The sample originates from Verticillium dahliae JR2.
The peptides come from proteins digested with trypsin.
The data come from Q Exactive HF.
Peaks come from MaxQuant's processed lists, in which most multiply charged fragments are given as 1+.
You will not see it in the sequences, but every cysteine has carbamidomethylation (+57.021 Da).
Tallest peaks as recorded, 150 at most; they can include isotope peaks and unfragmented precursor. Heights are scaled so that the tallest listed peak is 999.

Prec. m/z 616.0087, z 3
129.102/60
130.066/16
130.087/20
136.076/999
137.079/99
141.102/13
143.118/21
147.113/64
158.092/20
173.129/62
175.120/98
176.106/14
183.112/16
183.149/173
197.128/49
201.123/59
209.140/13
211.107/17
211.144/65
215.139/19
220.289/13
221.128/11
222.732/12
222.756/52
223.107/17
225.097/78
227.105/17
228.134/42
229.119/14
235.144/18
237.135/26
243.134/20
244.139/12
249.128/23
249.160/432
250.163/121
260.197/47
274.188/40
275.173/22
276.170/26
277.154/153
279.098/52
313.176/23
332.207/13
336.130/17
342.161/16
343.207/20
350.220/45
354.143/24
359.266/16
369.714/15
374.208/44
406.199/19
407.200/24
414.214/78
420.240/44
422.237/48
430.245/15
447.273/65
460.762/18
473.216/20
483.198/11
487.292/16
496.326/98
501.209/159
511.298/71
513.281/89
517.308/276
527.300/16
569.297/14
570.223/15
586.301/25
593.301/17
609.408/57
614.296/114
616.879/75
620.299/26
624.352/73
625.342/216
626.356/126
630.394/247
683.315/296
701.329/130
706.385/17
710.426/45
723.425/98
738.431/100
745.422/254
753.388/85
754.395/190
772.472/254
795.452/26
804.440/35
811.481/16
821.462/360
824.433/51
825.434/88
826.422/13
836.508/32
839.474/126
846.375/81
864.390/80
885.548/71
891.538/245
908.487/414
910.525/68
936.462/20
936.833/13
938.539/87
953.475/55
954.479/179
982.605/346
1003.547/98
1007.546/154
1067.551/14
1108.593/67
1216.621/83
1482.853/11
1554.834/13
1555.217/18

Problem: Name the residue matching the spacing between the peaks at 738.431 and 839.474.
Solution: gap=101.043; residue=threonine (T); residue mass=101.048

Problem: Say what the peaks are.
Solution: {"136.076": "immonium Y", "137.079": "immonium Y isotope", "158.092": "y(1)-NH3", "173.129": "int(TV-CO)", "175.120": "y(1)", "183.112": "int(TV-H2O)", "197.128": "int(VP)", "201.123": "int(TV)", "215.139": "int(LT)", "228.134": "int(NL)", "229.119": "int(DI)", "276.170": "y(2)", "279.098": "int(YD)", "313.176": "b(6) 2+", "343.207": "b(3)", "369.714": "b(7) 2+", "420.240": "b(8) 2+", "460.762": "b(9)-H2O 2+", "511.298": "b(5)", "517.308": "y(5)", "625.342": "b(6)", "630.394": "y(6)", "710.426": "a(7)", "738.431": "b(7)", "745.422": "y(7)", "811.481": "a(8)", "821.462": "b(8)-H2O", "839.474": "b(8)", "908.487": "y(8)", "938.539": "b(9)", "1007.546": "y(9)", "1108.593": "y(10)", "1216.621": "b(11)"}

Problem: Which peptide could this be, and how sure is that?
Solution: SRVPANLTVYDIAGLTR
Probability: 0.99